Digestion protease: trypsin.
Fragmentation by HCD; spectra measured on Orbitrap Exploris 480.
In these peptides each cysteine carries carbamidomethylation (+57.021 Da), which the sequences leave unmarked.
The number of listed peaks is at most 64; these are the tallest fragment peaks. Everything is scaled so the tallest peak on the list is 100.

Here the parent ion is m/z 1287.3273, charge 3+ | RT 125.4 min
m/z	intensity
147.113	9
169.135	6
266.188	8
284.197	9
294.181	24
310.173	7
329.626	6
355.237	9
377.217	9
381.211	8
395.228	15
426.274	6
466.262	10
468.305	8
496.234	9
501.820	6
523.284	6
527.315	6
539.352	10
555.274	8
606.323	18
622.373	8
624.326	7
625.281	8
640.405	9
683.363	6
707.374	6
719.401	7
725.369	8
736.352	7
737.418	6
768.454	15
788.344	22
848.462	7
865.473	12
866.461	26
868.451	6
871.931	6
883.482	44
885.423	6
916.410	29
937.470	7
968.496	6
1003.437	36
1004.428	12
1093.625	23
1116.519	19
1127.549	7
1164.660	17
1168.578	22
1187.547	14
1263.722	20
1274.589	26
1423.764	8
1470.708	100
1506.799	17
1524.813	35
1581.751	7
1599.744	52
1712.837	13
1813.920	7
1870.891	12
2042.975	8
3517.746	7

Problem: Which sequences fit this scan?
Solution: LGLIAATGADPIAVCTPPVTAGTIEPVSALSGAYEDAYK (confident)

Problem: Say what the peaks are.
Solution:
ion	m/z
y1	147.113
b3-H2O	266.188
b3	284.197
PPV internal	294.181
y2	310.173
y3	381.211
TPPV internal	395.228
PPVTA internal	466.262
y4	496.234
PPVTAG internal	523.284
b6	539.352
y5	625.281
b7	640.405
b9	768.454
y6	788.344
b10-H2O	865.473
b10	883.482
y8	916.410
y9	1003.437
b12	1093.625
y10	1116.519
b13	1164.660
y23²⁺	1168.578
y11	1187.547
b14	1263.722
y12	1274.589
b15	1423.764
y14	1470.708
b16-H2O	1506.799
b16	1524.813
y15-H2O	1581.751
y15	1599.744
y16	1712.837
y17	1813.920
y18	1870.891
y20	2042.975

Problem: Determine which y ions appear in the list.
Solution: y1, y2, y3, y4, y5, y6, y8, y9, y10, y11, y12, y14, y15, y16, y17, y18, y20 and y23.